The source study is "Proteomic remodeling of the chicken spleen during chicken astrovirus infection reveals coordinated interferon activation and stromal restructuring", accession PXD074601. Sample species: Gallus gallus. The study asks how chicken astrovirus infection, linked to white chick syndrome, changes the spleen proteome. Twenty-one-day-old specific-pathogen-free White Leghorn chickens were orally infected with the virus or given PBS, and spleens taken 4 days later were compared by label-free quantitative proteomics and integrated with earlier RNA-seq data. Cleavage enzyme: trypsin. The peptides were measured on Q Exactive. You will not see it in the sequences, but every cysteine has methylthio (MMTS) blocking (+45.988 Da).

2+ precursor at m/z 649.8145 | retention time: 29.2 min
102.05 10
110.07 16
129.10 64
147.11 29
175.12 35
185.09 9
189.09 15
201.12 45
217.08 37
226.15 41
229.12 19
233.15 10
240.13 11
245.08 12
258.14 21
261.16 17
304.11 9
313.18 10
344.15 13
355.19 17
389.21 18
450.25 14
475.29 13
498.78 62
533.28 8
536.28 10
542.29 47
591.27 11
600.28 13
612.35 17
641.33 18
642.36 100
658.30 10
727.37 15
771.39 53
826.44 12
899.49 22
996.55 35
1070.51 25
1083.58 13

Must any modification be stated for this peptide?
Negative.

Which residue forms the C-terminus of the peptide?
Lysine, i.e. K.

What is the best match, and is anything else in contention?
VEDEVDHSIQK
Confidence: almost certain

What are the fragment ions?
201.12,a2
147.11,y1
1070.51,y9
229.12,b2
355.19,y6-H2O(2+)
612.35,y5
110.07,immonium H
727.37,y6
600.28,y10(2+)
475.29,y4
344.15,b3
826.44,y7
591.27,y10-H2O(2+)
Apparently also in the isolation window: SESPKEPEQLR/2 at m/z 650.33, with y1 175.12, b2 217.08, b3 304.11, y5 642.36, b6 658.30, y6 771.39, y7 899.49, y8 996.55, y9 1083.58